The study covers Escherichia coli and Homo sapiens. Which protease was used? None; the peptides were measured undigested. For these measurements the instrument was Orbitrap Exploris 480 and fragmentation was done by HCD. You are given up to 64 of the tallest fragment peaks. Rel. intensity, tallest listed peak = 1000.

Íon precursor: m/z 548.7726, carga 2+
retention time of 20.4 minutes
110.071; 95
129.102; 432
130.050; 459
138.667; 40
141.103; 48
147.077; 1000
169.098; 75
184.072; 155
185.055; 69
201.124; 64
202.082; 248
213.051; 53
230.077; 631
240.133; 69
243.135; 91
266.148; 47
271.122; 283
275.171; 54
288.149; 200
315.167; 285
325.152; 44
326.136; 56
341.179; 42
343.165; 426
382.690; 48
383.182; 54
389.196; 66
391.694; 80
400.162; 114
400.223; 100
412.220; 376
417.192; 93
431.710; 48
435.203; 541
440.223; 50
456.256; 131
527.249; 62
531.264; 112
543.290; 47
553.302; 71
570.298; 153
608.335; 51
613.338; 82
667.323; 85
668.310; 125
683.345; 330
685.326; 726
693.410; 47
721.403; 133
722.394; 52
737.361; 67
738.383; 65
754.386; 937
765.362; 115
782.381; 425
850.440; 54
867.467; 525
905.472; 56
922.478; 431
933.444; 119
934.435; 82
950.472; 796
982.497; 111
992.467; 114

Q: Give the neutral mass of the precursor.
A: 1095.531 Da, the result of (m/z minus 1.00728) times 2.

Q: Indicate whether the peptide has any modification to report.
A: No modifications to list.

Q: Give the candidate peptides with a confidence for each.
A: NDLARDPPAQ (confidence 0.99)

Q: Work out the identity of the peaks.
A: y1 147.077, y7 754.386, b9 950.472, b6 685.326, b2 230.077, y8 867.467, y1-NH3 130.050, a9 922.478, b3 343.165, b7 782.381, y4 412.220, y6 683.345, y3 315.167, a2 202.082, b5 570.298, int DLAR 456.256, b9-NH3 933.444, b7-NH3 765.362, y9 982.497, b6-H2O 667.323, b7++ 391.694, int PA 169.098, y7-NH3 737.361, y5 527.249, b3-NH3 326.136, b7-NH3++ 383.182, y8-NH3 850.440, b2-NH3 213.051, b8++ 440.223, b7-H2O++ 382.690, int PA-CO 141.103, b8-NH3++ 431.710, int PPA 266.148, b3-H2O 325.152

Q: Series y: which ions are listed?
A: y1, y3, y4, y5, y6, y7, y8 and y9.